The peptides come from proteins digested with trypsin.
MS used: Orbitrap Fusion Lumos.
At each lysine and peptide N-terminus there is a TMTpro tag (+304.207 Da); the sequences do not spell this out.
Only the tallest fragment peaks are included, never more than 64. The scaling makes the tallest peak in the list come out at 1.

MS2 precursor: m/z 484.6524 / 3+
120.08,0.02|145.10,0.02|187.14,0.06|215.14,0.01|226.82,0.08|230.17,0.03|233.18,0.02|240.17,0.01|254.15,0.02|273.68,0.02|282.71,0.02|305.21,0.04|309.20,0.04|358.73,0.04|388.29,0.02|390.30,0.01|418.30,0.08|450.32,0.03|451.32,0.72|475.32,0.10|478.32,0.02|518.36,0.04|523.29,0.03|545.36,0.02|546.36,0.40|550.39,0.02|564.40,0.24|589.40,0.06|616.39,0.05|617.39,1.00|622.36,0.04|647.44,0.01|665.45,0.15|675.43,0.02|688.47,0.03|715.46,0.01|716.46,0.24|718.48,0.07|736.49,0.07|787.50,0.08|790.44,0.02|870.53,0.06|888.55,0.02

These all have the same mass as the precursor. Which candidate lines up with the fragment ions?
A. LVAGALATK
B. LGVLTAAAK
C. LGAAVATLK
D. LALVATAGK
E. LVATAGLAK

LGAAVATLK, candidate C. Matched b and y ion counts: 4 for A, 3 for B, 12 for C, 2 for D and 2 for E.

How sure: high
Fragment assignments:
  451.32 y1 +K
  564.40 y2 +L
  282.71 y2^2
  665.45 y3 +T
  736.49 y4 +A
  418.30 b1 +L
  475.32 b2 +G
  546.36 b3 +A
  617.39 b4 +A
  716.46 b5 +V
  787.50 b6 +A
  888.55 b7 +T
  647.44 y3-H2O
  718.48 y4-H2O
  870.53 b7-H2O
  390.30 a1
  518.36 a3
  589.40 a4
  688.47 a5
  187.14 internal TL-CO
  215.14 internal TL
  305.21 whole tag